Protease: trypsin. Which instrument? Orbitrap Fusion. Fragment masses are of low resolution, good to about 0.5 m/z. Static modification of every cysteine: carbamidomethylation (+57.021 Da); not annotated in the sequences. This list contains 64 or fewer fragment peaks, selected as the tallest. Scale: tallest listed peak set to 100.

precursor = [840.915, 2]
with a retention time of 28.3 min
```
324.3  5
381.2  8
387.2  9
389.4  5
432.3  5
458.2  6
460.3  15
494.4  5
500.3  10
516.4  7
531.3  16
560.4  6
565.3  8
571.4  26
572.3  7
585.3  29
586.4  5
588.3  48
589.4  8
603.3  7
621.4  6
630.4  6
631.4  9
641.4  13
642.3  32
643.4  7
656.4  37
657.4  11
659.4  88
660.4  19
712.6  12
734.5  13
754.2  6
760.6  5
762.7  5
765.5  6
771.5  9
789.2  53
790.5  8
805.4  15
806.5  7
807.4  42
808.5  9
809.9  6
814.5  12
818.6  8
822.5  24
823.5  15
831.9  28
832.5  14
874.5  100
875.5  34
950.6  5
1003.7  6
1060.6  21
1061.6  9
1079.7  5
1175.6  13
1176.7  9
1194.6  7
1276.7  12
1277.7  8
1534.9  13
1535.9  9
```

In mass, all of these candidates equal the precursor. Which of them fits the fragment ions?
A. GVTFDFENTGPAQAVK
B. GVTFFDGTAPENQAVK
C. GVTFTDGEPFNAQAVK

Answer: C
The b and y ions that match come to 6 for A, 5 for B and 13 for C.

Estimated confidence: 0.99
Fragment assignments: 874.5 is y8, 588.3 is y11(2+), 807.4 is b8, 875.5 is y8+i, 831.9 is prec-18(2+), 1060.6 is y10, 1175.6 is y11, 1534.9 is b15, 1276.7 is y12, 712.6 is y13(2+), 1176.7 is y11+i, 808.5 is b8+i, 387.2 is b4-18, 1535.9 is b15+i, 1061.6 is y10+i, 1277.7 is y12+i, 516.4 is y5, 603.3 is b6-18, 630.4 is y6, 621.4 is b6, 1003.7 is y9, 760.6 is y7-17